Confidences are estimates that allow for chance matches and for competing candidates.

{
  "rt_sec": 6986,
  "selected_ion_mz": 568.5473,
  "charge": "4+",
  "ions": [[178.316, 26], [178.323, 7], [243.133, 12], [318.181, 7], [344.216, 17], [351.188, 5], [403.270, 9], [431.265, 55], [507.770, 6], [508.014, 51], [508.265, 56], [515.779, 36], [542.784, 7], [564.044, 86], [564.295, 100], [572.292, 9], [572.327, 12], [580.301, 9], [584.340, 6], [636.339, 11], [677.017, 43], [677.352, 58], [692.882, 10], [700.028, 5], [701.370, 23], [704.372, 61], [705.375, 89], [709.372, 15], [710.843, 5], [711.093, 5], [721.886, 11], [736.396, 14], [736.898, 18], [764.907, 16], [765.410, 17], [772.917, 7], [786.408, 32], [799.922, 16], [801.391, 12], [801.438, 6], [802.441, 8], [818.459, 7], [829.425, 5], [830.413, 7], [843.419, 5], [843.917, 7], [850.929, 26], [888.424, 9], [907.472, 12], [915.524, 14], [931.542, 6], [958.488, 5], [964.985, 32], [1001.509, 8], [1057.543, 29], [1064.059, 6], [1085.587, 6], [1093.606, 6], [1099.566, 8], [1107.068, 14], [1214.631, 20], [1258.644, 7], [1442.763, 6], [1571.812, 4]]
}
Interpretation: EIPQVC[+57.0215]GSLKEALEELDKGR
Posterior probability: 0.99
Precursor mass error: +1.1 ppm
Neutral mass: 2270.160 Da
Residues whose order the peaks leave open: Q4-V5, A12-L13, K18-G19
Peaks accounted for:
y9(2+)	515.779
y10(2+)	580.301
y14(2+)	772.917
y18(3+)	677.017
y18(4+)	508.014
z3	344.216
z5	572.327
z6	701.370
z6(2+)	351.188
z7	830.413
z9(2+)	507.770
z10(2+)	572.292
z11(2+)	636.339
z12(2+)	692.882
z13(2+)	736.396
z14(2+)	764.907
z17(2+)	958.488
z19(3+)	709.372
b2	243.133
c5	584.340
c7	801.391
c8	888.424
c9	1001.509
c11	1258.644
c13	1442.763
c13(2+)	721.886
c14	1571.812
c14(2+)	786.408
c15(2+)	850.929
c16(2+)	907.472
c17(2+)	964.985
c19(2+)	1057.543
b13-H2O(2+)	704.372
precursor-H2O(4+)	564.044
precursor-NH3(4+)	564.295
y18(4+) M+1	508.265
y18(3+) M+1	677.352
z13(2+) M+1	736.898
z14(2+) M+1	765.410

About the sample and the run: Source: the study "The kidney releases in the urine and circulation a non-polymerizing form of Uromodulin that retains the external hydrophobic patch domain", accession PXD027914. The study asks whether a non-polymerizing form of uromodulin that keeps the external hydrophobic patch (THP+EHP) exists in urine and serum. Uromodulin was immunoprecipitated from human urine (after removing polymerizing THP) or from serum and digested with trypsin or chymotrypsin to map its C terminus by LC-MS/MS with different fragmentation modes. Sample conditions: organism: Homo sapiens; method: Orbitrap Fusion Lumos, trypsin digest, EThcD. Protease: trypsin. Method used for fragmentation: EThcD.